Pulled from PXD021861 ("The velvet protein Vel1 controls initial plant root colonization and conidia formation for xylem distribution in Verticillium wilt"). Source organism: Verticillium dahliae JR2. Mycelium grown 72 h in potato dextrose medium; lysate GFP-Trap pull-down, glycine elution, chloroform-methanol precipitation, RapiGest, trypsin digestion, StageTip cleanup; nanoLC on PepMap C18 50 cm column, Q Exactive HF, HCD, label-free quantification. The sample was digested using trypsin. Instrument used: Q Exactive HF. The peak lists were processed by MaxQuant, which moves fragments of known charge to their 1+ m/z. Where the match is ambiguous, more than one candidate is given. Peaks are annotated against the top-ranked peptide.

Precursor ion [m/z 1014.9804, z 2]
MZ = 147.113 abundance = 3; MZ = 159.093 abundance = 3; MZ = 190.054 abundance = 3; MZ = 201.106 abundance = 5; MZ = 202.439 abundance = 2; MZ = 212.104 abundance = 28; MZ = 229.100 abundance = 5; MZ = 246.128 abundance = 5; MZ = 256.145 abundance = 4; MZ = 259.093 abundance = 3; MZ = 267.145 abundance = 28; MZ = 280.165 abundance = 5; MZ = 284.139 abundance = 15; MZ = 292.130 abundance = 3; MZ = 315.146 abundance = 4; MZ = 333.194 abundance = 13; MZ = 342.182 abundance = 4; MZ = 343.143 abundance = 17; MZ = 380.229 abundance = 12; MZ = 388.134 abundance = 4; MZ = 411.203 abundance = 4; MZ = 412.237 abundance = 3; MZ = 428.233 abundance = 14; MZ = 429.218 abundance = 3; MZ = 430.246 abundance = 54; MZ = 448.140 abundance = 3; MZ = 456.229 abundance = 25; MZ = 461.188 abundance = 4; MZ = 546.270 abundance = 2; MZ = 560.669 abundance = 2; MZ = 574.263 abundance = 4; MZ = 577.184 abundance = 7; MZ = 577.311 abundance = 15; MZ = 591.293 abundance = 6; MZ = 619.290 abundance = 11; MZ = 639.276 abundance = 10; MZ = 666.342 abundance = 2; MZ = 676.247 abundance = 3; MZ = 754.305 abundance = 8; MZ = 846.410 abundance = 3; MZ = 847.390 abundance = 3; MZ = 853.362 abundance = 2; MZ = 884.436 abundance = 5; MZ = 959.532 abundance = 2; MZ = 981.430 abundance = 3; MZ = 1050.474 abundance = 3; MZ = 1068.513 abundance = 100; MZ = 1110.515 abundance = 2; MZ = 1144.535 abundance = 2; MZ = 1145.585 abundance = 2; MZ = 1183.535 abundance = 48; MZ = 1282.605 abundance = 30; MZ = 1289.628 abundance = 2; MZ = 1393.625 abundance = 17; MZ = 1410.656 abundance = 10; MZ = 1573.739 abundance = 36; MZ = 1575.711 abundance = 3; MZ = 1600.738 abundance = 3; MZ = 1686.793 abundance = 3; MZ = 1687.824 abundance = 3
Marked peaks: 147.113 is y1 +K, 333.194 is y2 +W, 430.246 is y3 +P, 577.311 is y4 +F, 884.436 is y7 +GSY, 1068.513 is y9 +PS, 1183.535 is y10 +D, 1282.605 is y11 +V, 1410.656 is y12 +Q, 1573.739 is y13 +Y, 1686.793 is y14 +L, 212.104 is b3 +GGP, 343.143 is b4 +M, 456.229 is b5 +L, 619.290 is b6 +Y, 846.410 is b8 +QV, 412.237 is y3-H2O, 1393.625 is y12-NH3, 315.146 is a4, 428.233 is a5, 591.293 is a6, 201.106 is PM-CO internal, 229.100 is PM internal, 256.145 is PW-CO internal, 284.139 is PW internal, 292.130 is YQ internal, 342.182 is PML internal, 639.276 is PSGSYF internal, 159.093 is immonium W
Rank 1: GGPMLYQVDPSGSYFPWK (confidence 99%)
PTMs: none
Calculated mass: 2027.9451 Da
Mass error: +0.5 ppm
Protein match: Proteasome subunit alpha type (BJF96_g337, A0A2J8E143)
Location: 170-187
Organism: Verticillium dahliae
Observed mass: 2027.946 Da
Order taken from the database: G1-P3, P10-S11, G12-Y14